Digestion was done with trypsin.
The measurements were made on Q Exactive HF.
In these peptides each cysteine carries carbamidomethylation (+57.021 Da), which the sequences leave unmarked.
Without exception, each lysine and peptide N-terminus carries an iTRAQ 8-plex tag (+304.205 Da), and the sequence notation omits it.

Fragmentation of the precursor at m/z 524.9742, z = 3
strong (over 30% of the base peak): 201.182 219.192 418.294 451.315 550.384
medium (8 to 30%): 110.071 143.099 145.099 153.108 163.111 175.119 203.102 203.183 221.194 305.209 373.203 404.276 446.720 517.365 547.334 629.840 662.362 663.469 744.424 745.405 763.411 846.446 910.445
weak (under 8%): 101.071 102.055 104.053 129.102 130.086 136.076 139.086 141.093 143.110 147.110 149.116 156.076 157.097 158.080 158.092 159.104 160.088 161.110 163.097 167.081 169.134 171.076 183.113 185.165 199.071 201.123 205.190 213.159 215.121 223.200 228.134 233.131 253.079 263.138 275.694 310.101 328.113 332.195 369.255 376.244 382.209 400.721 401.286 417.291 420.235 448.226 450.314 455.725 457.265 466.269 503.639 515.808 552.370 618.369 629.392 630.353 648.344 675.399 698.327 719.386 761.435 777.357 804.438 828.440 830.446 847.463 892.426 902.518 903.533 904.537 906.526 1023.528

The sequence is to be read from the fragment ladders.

Taking the precursor at m/z 524.9742 with its charge of 3+, we get a neutral mass of 1571.901 Da.

y series, C-terminal end first, starting from the mass of water plus a proton (19.018):
y1 451.315: +432.297 = K(+304.21)
y2 550.384: +99.069 = V
y3 663.469: +113.085 = L/I
Gap from the last y ion to MH+: 909.44 = unidentified residues

b ions in order from the N-terminus, measured from a proton (1.007):
b1 418.294: +417.287 = L/I with the terminal +304.21
b2 547.334: +129.040 = E
b3 662.362: +115.028 = D
b4 763.411: +101.049 = T
b5 910.445: +147.034 = M(+15.99)
b6 1023.528: +113.083 = L/I
From the last b ion to the whole peptide (MH+, less water): 531.37 = a gap that could be K(+304.21) + V

Peptide match LEDTM(ox)LVK; calc. mass 1571.905 Da. The masses do not tell L from I, so that choice is not read from the ladders.

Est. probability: 99%
Explained peaks: imm E at 102.055; imm M at 104.053; y2++ at 275.694; cleaved tag at 305.209; b1 at 418.294; y1 at 451.315; precursor-CH4SO+++ at 503.639; b2 at 547.334; y2 at 550.384; b3 at 662.362; y3 at 663.469; b4-H2O at 745.405; b4 at 763.411; b5-CH4SO at 846.446; b5-H2O at 892.426; b5 at 910.445; b6 at 1023.528